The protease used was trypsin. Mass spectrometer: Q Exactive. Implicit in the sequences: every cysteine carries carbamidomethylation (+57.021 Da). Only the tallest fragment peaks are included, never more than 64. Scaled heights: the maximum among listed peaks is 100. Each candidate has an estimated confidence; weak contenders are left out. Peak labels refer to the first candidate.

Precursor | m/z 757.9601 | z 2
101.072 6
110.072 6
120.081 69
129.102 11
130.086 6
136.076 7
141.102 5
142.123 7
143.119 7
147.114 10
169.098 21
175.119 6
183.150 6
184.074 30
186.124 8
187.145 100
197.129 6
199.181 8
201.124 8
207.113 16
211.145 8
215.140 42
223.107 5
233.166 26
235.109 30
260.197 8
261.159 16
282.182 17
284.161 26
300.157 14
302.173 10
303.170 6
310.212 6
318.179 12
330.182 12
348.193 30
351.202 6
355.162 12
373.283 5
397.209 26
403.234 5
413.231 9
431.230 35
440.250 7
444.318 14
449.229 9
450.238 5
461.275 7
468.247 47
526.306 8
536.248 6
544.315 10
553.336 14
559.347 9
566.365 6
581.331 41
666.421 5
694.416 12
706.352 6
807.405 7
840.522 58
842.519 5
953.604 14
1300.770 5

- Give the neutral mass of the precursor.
  1513.906 Da, which is the difference m/z − 1.00728 multiplied by 2.

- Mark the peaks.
  147.114 = y1+ +K, 260.197 = y2+ +I, 373.283 = y3+ +I, 444.318 = y4+ +A, 559.347 = y5+ +D, 840.522 = y8+ +PAI, 953.604 = y9+ +I, 1300.770 = y12+ +SFL, 215.140 = b2+ +TI, 302.173 = b3+ +S, 129.102 = y1-H2O+, 130.086 = y1-NH3+, 197.129 = b2-H2O+, 284.161 = b3-H2O+, 431.230 = b4-H2O+, 544.315 = b5-H2O+, 187.145 = a2+, 141.102 = internal PA-CO, 169.098 = internal PA, 183.150 = internal IP-CO, 201.124 = internal IS, 207.113 = internal SF-CO, 211.145 = internal IP, 233.166 = internal FL-CO, 235.109 = internal SF, 261.159 = internal FL, 282.182 = internal IPA, 300.157 = internal AID, 330.182 = internal ISF-H2O, 348.193 = internal ISF, 397.209 = internal PAID, 461.275 = internal ISFL, 468.247 = internal PAIDA, 581.331 = internal PAIDAI, 120.081 = immonium F

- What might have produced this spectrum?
  TISFLIPAIDAIIK
Assignment confidence: very high, 99%
Alternative assignments: none in contention

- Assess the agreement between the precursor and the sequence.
  We calculate m/z 757.9633, so the error is -4.2 ppm.

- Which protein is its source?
  ATP-dependent RNA helicase rok1 (drh-16, Q7SFC8), residues 253 to 266.